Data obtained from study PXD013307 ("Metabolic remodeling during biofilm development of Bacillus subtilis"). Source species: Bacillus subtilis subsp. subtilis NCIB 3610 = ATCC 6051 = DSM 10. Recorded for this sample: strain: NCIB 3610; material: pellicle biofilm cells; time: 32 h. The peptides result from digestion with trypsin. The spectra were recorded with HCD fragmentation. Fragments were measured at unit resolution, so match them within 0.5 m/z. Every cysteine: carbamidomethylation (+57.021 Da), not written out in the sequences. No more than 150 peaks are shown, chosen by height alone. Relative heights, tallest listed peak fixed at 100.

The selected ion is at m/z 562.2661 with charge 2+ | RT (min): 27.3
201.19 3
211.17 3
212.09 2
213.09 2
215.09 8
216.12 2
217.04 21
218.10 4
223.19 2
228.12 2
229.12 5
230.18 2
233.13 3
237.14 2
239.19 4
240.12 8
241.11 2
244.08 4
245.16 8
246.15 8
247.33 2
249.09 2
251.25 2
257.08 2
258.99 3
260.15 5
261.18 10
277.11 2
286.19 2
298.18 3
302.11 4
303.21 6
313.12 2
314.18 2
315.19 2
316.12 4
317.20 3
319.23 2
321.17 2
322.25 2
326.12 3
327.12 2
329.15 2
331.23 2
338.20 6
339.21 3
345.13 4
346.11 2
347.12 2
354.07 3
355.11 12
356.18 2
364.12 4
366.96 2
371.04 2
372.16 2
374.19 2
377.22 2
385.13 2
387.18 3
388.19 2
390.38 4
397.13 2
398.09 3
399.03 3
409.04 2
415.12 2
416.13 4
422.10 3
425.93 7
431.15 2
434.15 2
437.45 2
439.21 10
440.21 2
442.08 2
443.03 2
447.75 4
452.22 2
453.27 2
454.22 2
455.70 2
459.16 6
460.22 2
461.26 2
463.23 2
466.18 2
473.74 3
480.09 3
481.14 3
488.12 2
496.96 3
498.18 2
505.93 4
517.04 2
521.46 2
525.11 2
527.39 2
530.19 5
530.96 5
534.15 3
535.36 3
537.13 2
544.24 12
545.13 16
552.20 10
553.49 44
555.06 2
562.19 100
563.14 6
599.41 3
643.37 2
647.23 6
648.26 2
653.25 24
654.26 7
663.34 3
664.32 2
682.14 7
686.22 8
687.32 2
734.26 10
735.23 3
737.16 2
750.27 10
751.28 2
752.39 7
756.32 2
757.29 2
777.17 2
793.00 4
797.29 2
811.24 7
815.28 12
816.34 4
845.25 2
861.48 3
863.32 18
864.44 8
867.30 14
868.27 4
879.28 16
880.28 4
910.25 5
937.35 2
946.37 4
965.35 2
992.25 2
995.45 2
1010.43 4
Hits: {"LM(+15.99)ESGMNVAR": 0.95}
Modifications: oxidation on M2
Mass error: +1.3 ppm
Matched intensity: 17%
Cleavages seen: 6 of 9
Protein: Pyruvate kinase (pyk, P80885)
Location: 23-32
Observed mass: 1122.518 Da
Order taken from the database: S4-G5, M6-N7, A9-R10
Assigned peaks: 553.49: precursor-H2O²⁺, 863.32: y8, 734.26: y7, 261.18: b2, 864.44: y8 13C, 246.15: y2, 229.12: y2-NH3, 345.13: y3, 505.93: y9²⁺, 1010.43: y9, 233.13: a2, 735.23: y7 13C, 534.15: b5, 372.16: b3-H2O